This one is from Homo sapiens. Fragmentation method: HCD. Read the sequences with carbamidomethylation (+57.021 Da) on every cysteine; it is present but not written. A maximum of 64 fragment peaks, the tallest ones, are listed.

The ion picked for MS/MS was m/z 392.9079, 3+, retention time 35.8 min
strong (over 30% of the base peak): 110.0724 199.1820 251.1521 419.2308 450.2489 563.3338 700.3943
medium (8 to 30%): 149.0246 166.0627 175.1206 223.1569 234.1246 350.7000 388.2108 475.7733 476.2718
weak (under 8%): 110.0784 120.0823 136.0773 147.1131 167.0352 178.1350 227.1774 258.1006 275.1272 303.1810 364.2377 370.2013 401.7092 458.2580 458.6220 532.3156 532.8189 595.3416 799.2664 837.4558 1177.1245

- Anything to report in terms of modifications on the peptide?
  No modification to report.

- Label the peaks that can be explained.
  700.3943 = y5; 251.1521 = LH internal; 419.2308 = y6^2+; 110.0724 = imm H; 199.1820 = a2; 563.3338 = y4; 450.2489 = y3; 350.7000 = y5^2+; 223.1569 = LH-CO internal; 475.7733 = y7^2+; 175.1206 = y1; 388.2108 = LHH internal; 120.0823 = imm F; 837.4558 = y6; 275.1272 = HH internal; 303.1810 = y2; 364.2377 = b6^2+; 532.3156 = y8^2+; 227.1774 = b2

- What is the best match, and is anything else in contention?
  LILHHLFQR (0.99)

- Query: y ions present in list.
  y1, y2, y3, y4, y5, y6, y7 and y8.

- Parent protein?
  Gamma-parvin (PARVG, Q9HBI0), residues 76 to 84.

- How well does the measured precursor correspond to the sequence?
  With a calculated m/z of 392.9049, the error comes to +7.7 ppm.